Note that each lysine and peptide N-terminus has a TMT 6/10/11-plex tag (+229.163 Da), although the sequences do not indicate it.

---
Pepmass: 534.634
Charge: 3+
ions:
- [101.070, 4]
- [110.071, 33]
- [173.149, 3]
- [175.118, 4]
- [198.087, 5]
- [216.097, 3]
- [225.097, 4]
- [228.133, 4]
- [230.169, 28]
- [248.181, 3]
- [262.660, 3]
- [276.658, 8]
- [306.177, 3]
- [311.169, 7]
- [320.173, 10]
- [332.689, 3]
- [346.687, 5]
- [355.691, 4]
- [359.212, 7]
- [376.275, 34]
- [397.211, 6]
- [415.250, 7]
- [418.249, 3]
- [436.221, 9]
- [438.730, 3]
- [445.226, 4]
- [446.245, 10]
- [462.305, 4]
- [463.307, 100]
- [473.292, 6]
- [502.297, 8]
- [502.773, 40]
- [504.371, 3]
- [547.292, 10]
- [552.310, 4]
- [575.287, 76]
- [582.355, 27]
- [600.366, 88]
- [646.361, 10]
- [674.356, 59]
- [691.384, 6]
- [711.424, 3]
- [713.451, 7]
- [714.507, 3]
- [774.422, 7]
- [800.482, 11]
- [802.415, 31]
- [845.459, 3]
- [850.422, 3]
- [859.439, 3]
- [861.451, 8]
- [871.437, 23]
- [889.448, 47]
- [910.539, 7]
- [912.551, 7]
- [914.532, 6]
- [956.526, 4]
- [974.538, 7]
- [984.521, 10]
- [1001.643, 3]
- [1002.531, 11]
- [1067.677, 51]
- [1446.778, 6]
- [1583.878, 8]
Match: ESEVQSLHSK
Confidence: 0.99
Chemical formula: C63[13C]8H118N16[15N]2O23
Calculated monoisotopic mass: 1600.8826 Da
Share of listed intensity explained: 73%
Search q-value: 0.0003
Precursor neutral mass: 1600.880 Da
Interpreted peaks:
| m/z | ion |
|---|---|
| 463.307 | y2 |
| 600.366 | y3 |
| 575.287 | b3 |
| 674.356 | b4 |
| 889.448 | b6 |
| 376.275 | y1 |
| 110.071 | H immonium |
| 802.415 | b5 |
| 230.169 | cleaved tag |
| 582.355 | y3-H2O |
| 871.437 | b6-H2O |
| 1002.531 | b7 |
| 800.482 | y5 |
| 547.292 | a3 |
| 446.245 | b2 |
| 984.521 | b7-H2O |
| 646.361 | a4 |
| 861.451 | a6 |
| 713.451 | y4 |
| 910.539 | y6-H2O |
| 774.422 | a5 |
| 359.212 | b1 |
| 974.538 | a7 |
| 198.087 | internal-QS-H2O |
| 225.097 | internal-HS |
| 228.133 | internal-VQ |
| 101.070 | Q immonium |
| 418.249 | a2 |
| 216.097 | internal-QS |

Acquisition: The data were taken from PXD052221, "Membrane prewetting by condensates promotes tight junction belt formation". Origin (species): Canis lupus familiaris. The digesting enzyme was trypsin. Measurements were performed with Orbitrap Fusion Lumos as the instrument.